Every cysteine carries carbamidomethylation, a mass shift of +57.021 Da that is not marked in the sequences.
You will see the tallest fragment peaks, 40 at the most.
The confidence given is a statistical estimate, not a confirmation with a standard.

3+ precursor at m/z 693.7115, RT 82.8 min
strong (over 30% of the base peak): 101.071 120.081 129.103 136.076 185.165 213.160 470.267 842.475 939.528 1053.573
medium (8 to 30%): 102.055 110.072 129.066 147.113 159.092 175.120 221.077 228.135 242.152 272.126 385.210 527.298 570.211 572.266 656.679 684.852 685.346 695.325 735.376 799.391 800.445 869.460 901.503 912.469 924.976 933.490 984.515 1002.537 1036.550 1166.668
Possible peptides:
  VLQN[+0.9840]DIDLLNPPAELEKR as its M+1 isotope (90%)
PTMs: deamidation on N4
Molecular formula: C91H152N24O31
Calculated monoisotopic mass: 2077.1055 Da
Bond coverage: 8 of 17
Observed mass: 2078.113 Da (M+1 peak)
Order not shown by the fragments: V1-L2, N4-D7, P12-K17
Labelled peaks: Q immonium = 101.07; E immonium = 102.06; y(1) = 175.12; a(2) = 185.17; b(2) = 213.16; internal LN = 228.14; internal LQ = 242.15; y(8)++ = 470.27; y(9)++ = 527.30; b(7) = 799.39; y(7) = 842.48; y(15)++ = 869.46; b(8) = 912.47; y(16)-NH3++ = 924.98; y(16)++ = 933.49; y(8) = 939.53; y(9)-NH3 = 1036.55; y(9) = 1053.57; y(10) = 1166.67

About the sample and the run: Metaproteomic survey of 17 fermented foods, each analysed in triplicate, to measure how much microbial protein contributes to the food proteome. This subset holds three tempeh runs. Peptides were generated by digestion with trypsin. Fragmentation by HCD; spectra measured on Orbitrap Exploris 480.